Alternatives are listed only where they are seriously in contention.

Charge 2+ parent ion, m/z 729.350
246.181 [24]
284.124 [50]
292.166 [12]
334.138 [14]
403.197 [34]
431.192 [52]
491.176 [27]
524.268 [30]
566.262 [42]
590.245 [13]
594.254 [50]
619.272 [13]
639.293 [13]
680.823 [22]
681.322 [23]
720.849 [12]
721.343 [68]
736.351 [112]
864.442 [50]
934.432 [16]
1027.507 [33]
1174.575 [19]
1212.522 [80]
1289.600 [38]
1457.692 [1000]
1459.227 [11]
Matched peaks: y2 +VK (246.18), y4 +YD (524.27), y5 +D (639.29), y6 +P (736.35), y7 +K (864.44), y8 +Y (1027.51), y9 +F (1174.58), y10 +D (1289.60), y11^2 +A (680.82), b3 +PAD (284.12), b4 +F (431.19), b5 +Y (594.25), b8 +KPD (934.43), b10 +YD (1212.52), a4 (403.20), a5 (566.26), prec (1457.69), internal ADF (334.14), internal PDYD (491.18), internal PDYDV (590.25), y11^2 iso1 (681.32)
Putative IDs: {"PADFYKPDYDVK": 0.99}
Mods: none; Molecular formula: C69H96N14O21; Theoretical neutral mass: 1456.6874 Da; Share of listed intensity explained: 94%; Cleavages seen: 9 of 11; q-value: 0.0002; Protein match: beta-galactosidase (Amuc_0824, B2UQC2); Position in protein: 96-107; Protein's organism: Akkermansia muciniphila; Stretches of unproven order: Y9-D10, V11-K12

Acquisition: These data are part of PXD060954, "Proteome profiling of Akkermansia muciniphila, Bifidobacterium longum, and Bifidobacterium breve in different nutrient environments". This sample is of Akkermansia muciniphila ATCC BAA-835 origin. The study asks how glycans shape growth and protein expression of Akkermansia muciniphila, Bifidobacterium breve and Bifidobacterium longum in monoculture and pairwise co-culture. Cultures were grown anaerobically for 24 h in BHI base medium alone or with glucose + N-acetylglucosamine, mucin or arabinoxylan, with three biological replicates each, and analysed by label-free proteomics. Conditions of this sample: strain: ATCC BAA-835; treatment: monoculture; medium: BHI base medium; material: cell pellet; time: 24 h. Peptides were produced with trypsin as the protease. Instrument | timsTOF Pro.